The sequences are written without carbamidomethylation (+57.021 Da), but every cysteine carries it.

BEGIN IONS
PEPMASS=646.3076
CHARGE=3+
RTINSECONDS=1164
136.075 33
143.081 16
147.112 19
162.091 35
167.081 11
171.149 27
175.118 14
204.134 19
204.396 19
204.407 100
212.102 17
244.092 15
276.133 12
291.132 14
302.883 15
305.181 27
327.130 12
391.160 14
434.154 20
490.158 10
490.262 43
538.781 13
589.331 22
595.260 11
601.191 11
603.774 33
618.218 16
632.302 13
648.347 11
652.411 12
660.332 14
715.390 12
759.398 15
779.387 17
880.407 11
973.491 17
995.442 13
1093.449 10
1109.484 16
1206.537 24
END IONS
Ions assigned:
  147.11 y(1) +K
  204.13 y(2) +G
  305.18 y(3) +T
  490.26 y(5) +GQ
  589.33 y(6) +V
  995.44 y(9) +DM[Dioxidation]Q
  1109.48 y(10) +N
  1206.54 y(11) +P
  603.77 y(11)^2
  143.08 b(2) +AA
  632.30 b(7)
  595.26 y(11)-NH3^2
  244.09 int DAG
  276.13 int AGF
  327.13 int PND
  391.16 int M[Dioxidation]QV
  490.16 int PNDM[Dioxidation]
  618.22 int PNDM[Dioxidation]Q
Match: AAVDAGFVPNDM[Dioxidation]QVGQTGK
Confidence: high, 85%
Modified residues: dioxidation on M12
Theoretical neutral mass: 1935.8996 Da
Intensity explained: 43%
Protein: Electron transfer flavoprotein subunit alpha, mitochondrial (Etfa, Q99LC5)
Location: 250-268
Taxon: Mus musculus
Observed mass: 1935.901 Da
Order not fixed by the main ion series: V3-F7, D11-Q13, G15-Q16

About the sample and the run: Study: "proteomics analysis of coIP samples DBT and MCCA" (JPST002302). The sample under study is from Mus musculus. Experimental condition: treatment: anti-MCCA antibody pull-down. Proteolysis was carried out with trypsin. How were the spectra acquired? On Q Exactive, using HCD.